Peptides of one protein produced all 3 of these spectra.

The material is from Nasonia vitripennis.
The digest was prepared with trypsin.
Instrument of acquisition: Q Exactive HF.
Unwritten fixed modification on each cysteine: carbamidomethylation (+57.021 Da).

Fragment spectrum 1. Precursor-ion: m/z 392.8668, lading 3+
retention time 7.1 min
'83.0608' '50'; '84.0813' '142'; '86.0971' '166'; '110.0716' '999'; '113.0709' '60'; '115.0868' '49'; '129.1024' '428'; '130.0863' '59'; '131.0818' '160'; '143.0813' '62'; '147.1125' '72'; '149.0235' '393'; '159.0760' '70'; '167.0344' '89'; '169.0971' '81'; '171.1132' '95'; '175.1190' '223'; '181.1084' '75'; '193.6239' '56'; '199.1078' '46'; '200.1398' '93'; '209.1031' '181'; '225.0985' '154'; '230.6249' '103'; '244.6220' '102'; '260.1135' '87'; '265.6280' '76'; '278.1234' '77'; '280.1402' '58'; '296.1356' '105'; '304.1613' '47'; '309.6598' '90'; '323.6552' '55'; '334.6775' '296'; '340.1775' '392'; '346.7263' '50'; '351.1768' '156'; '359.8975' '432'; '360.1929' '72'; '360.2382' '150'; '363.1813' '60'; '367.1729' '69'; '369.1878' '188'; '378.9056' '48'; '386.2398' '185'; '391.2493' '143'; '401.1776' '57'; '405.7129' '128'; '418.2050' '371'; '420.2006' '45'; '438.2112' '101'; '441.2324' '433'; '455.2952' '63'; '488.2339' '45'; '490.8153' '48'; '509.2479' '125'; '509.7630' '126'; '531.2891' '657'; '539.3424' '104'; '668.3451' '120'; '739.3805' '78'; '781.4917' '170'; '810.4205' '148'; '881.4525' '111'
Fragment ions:
imm. L/I	86.0971
imm. H	110.0716
internal-AA-CO	115.0868
a2	131.0818
internal-AA	143.0813
b2	159.0760
y1	175.1190
internal-HA-CO	181.1084
internal-HA	209.1031
internal-SH	225.0985
b3-H2O	278.1234
internal-HAA	280.1402
b3	296.1356
y2	304.1613
b7^2	323.6552
y5^2	334.6775
y9^3	340.1775
internal-HAAA	351.1768
b4	367.1729
y10^3	369.1878
y3-NH3	401.1776
y7^2	405.7129
y3	418.2050
b5-H2O	420.2006
b5	438.2112
y8^2	441.2324
b6	509.2479
y9^2	509.7630
y4	531.2891
y5	668.3451
y6	739.3805
y7	810.4205
y8	881.4525
Sequence: ASHAAAHLNER (confident, 99%)

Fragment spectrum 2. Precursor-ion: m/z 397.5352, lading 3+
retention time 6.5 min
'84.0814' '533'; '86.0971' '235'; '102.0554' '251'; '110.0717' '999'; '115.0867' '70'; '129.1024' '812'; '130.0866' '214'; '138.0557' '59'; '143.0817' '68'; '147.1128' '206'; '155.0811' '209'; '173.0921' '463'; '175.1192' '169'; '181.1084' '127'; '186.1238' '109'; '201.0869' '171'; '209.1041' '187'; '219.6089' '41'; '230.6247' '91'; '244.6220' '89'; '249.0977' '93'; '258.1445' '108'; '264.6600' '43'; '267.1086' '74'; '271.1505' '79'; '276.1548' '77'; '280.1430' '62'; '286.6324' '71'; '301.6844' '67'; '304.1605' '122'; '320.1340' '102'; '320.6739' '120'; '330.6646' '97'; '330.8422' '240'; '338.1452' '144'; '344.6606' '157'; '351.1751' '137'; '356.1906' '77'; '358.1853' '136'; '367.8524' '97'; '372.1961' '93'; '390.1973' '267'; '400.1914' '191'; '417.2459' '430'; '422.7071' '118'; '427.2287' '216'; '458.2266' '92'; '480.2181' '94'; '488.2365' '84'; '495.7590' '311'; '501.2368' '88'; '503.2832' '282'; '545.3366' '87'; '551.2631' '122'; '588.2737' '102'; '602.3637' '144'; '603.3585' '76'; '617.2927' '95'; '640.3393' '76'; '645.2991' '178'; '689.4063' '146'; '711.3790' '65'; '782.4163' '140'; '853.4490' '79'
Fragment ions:
imm. K-NH3	84.0814
imm. L/I	86.0971
imm. E	102.0554
imm. H	110.0717
internal-AA-CO	115.0867
y1-H2O	129.1024
y1-NH3	130.0866
internal-AA	143.0817
y1	147.1128
a2	173.0921
internal-HA-CO	181.1084
b2	201.0869
internal-HA	209.1041
internal-EH-H2O	249.0977
y2-H2O	258.1445
internal-EH	267.1086
y2	276.1548
b3-H2O	320.1340
y5^2	320.6739
y9^3	330.8422
b3	338.1452
b7^2	344.6606
internal-HAAA	351.1751
y6^2	356.1906
y3	390.1973
y8^2	427.2287
b9^2	458.2266
b5	480.2181
y9^2	495.7590
y4	503.2832
y5	640.3393
y6	711.3790
y7	782.4163
y8	853.4490
Sequence: AEHAAAHINEK (confident, 99%)
Likely co-fragmented peptide: RNETSGKLER, charge 3, m/z 397.21; its peaks: y1 175.1192, b2 271.1505, y2 304.1605, b3 400.1914, y3 417.2459, b4 501.2368, y4 545.3366, b5 588.2737, y5 602.3637

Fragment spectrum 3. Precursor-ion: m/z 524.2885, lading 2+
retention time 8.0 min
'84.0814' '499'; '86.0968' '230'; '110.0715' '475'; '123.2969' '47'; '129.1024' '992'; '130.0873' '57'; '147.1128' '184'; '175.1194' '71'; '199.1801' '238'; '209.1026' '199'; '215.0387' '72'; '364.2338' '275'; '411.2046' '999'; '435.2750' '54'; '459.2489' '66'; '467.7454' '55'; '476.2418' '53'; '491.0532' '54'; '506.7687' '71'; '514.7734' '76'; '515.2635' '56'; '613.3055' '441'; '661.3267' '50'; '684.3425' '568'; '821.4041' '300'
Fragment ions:
imm. L/I	86.0968
imm. H	110.0715
y1	175.1194
a2	199.1801
internal-HA	209.1026
b3	364.2338
y7^2	411.2046
b4	435.2750
internal-IHAH	459.2489
y8^2	467.7454
y4	476.2418
y5	613.3055
y6	684.3425
y7	821.4041
Sequence: LIHAHEATR (confident, 99%)

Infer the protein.
Cuticle protein 18.7-like (100119528, A0A7M7G2G3).

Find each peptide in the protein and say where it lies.
AEHAAAHINEK (49-59), ASHAAAHLNER (128-138), LIHAHEATR (139-147).

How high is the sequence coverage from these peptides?
Of the 152 residues in the protein, the peptides cover 31, or 20%.